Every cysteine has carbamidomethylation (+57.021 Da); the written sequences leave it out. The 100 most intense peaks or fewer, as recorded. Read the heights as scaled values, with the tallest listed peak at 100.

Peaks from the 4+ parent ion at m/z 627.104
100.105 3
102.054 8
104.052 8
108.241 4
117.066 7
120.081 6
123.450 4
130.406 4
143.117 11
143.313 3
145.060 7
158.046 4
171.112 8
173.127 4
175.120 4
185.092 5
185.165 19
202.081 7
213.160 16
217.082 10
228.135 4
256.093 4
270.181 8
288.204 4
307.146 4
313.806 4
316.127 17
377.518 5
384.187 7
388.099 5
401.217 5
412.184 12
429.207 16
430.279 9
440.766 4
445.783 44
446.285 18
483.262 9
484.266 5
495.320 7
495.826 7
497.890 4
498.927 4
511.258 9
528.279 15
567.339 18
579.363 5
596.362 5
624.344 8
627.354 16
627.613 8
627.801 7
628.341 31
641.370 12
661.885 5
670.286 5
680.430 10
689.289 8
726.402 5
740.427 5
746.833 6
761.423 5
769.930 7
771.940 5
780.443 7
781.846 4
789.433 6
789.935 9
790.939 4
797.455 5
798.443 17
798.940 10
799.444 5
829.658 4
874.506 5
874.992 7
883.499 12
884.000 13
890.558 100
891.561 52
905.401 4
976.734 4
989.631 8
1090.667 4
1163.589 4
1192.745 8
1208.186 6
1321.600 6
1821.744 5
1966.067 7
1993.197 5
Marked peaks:
175.120,y1 +R
288.204,y2 +I
430.279,y4 +AA
567.339,y5 +H
680.430,y6 +L
890.558,y8 +PL
445.783,y8^2
989.631,y9 +V
495.320,y9^2
1090.667,y10 +T
596.362,y11^2 +T
661.885,y12^2 +M
726.402,y13^2 +E
769.930,y14^2 +S
798.443,y15^2 +G
883.499,y17^2 +GL
145.060,b2 +SG
202.081,b3 +G
316.127,b4 +N
429.207,b5 +L
528.279,b6 +V
641.370,b7 +L
740.427,b8 +V
797.455,b9 +G
761.423,y14-17^2
789.433,y15-18^2
789.935,y15-17^2
874.992,y17-17^2
412.184,b5-17
511.258,b6-17
624.344,b7-17
117.066,a2
401.217,a5
143.117,internal GL-28
171.112,internal GL
185.165,internal LV-28
213.160,internal LV
217.082,internal SE
228.135,internal NL
270.181,internal LVG
102.054,imm(E)
104.052,imm(M)
446.285,y8^2 13C
495.826,y9^2 13C
798.940,y15^2 13C
799.444,y15^2 13C2
884.000,y17^2 13C
891.561,y8 13C
Candidate peptides:
1. SGGNLVLVGLGSEMTTVPLLHAAIR, 99%
Mods: none | Theoretical neutral mass: 2504.3785 Da | Cleavages seen: 21 of 24 | Source protein: Sorbitol dehydrogenase (SORD, Q00796) | Protein positions: 266-290 | Organism: Homo sapiens

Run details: This sample is of Homo sapiens origin. Peptides were produced with trypsin as the protease. These are HCD spectra.